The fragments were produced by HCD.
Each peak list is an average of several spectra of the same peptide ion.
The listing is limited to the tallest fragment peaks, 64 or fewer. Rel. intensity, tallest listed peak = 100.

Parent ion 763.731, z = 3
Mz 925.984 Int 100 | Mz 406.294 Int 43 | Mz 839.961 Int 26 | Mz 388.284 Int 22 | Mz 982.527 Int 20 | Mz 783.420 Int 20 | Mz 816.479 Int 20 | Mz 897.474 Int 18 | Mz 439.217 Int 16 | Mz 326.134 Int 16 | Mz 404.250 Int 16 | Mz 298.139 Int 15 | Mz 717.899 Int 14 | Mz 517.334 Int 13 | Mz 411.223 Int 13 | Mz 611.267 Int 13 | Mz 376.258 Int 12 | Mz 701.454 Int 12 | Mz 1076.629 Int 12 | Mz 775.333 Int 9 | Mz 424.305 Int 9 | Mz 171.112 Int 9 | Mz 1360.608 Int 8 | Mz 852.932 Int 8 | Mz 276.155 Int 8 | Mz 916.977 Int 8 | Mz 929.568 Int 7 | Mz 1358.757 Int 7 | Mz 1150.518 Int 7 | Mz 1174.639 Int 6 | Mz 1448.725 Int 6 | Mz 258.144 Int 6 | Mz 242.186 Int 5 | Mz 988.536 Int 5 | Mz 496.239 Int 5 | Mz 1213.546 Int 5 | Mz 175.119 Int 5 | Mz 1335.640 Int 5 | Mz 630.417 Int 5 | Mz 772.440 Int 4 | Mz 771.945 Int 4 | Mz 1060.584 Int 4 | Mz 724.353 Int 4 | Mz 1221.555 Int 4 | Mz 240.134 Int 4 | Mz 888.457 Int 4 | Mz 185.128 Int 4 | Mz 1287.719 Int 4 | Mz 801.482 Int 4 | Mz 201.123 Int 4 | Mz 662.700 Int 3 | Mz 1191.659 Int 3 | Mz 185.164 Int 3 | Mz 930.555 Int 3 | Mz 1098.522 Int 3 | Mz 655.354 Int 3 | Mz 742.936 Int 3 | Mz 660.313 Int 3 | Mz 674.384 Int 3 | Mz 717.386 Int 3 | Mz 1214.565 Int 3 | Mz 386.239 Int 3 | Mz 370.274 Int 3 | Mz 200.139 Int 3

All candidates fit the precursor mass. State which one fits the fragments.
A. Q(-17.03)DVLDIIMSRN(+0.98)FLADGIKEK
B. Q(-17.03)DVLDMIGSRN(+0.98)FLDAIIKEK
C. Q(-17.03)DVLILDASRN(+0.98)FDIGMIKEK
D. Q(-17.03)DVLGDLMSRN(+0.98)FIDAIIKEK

Choose D, Q(-17.03)DVLGDLMSRN(+0.98)FIDAIIKEK. b and y ions that find a matching peak: 7 for A, 18 for B, 7 for C and 24 for D.

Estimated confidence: 0.99
Matched peaks:
y2: 276.155
y3: 404.250
y4: 517.334
y5: 630.417
y6: 701.454
y7: 816.479
y8: 929.568
y9: 1076.629
y10: 1191.659
y11(2+): 674.384
y12(2+): 717.899
y13(2+): 783.420
y14(2+): 839.961
y15(2+): 897.474
y16(2+): 925.984
y17(2+): 982.527
y17(3+): 655.354
b3: 326.134
b4: 439.217
b5: 496.239
b6: 611.267
b7: 724.353
b10: 1098.522
b11: 1213.546
b12: 1360.608
y2-H2O: 258.144
y3-H2O: 386.239
y10-NH3: 1174.639
y16-H2O(2+): 916.977
a3: 298.139
a4: 411.223
LG internal: 171.112
AI internal: 185.128
IK internal: 242.186
y8 13C: 930.555
b11 13C: 1214.565